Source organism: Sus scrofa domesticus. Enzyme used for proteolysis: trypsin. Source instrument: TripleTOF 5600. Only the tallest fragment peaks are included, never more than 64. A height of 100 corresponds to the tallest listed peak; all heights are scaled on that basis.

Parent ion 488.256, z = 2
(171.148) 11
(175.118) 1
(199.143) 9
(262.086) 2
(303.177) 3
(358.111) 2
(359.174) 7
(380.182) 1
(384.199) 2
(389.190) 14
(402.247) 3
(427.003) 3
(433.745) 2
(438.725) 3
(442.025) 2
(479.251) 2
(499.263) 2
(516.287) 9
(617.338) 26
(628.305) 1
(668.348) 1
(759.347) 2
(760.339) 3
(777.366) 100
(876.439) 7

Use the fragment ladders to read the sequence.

Charge 2+ and m/z 488.256 put the neutral mass of the precursor at 974.497 Da.

The y ladder begins at 19.018 (water plus a proton) and is read from the C-terminus:
y1 175.118: +156.100 = R
y2 303.177: +128.059 = Q
y3 402.247: +99.070 = V
y4 516.287: +114.040 = N
y5 617.338: +101.051 = T
y6 777.366: +160.028 = C(+57.02)
y7 876.439: +99.073 = V
Remaining mass between the last y ion and MH+: 99.07 = V

b series, reading in from the N-terminus, initial value a proton (1.007):
b2 199.143: +198.136 = maybe V + V
b3 359.174: +160.031 = C(+57.02)

The peptide VVC[Carbamidomethyl]TNVQR is the match, with a theoretical mass of 974.497 Da.

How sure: firm, 99%
Ions assigned:
y6 777.366
y5 617.338
y6(2+) 389.190
a2 171.148
b2 199.143
y4 516.287
b3 359.174
y7 876.439
y7(2+) 438.725
y3 402.247
y2 303.177
y6-NH3 760.339
precursor-H2O(2+) 479.251
int(C[Carbamidomethyl]T) 262.086
y4-NH3 499.263
y6-H2O 759.347
y1 175.118
y6-H2O(2+) 380.182